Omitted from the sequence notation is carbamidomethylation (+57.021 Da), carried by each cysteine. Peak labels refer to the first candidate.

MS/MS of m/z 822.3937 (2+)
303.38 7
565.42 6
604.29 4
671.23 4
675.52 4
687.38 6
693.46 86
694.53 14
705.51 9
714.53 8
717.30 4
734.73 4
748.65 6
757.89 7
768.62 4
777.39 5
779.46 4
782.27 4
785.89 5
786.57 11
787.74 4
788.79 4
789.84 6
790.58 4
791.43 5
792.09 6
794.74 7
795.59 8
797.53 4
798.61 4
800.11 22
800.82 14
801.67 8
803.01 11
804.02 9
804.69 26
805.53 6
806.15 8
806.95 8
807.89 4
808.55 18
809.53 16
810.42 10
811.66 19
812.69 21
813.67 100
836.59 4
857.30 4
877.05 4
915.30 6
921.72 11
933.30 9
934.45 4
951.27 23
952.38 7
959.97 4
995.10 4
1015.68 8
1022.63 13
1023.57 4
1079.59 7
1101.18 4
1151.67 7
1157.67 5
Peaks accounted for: {"693.46": "y6", "808.55": "y7 +D", "921.72": "y8 +L", "1022.63": "y9 +T", "1151.67": "y10 +E", "714.53": "y12^2 +FE", "836.59": "b7", "951.27": "b8 +D", "675.52": "y6-18", "790.58": "y7-18", "791.43": "y7-17", "604.29": "b5-18", "933.30": "b8-18", "705.51": "b6-18 or y12-18^2", "813.67": "prec-18^2", "694.53": "y6+i", "934.45": "b8-18+i", "952.38": "b8+i", "1023.57": "y9+i"}
Rank 1: ESFEETLDPFSSKK (99%)
Mods: none; Formula: C73H110N16O27; Theoretical neutral mass: 1642.7726 Da; Matched intensity: 49%; From protein: Coagulation factor XIII A chain (F13a1, Q8BH61); Protein's organism: Mus musculus

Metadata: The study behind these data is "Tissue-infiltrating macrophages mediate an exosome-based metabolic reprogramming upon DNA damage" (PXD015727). Taxonomy: Mus musculus. Experimental condition: run type: fraction series; material: bone marrow-derived macrophage conditioned medium; medium: serum-free medium; time: 24 hours culture; extract: SDS-PAGE gel slices, in-gel trypsin digest. Digested with trypsin. Instrument: LTQ Orbitrap. Fragment tolerance: 0.5 m/z.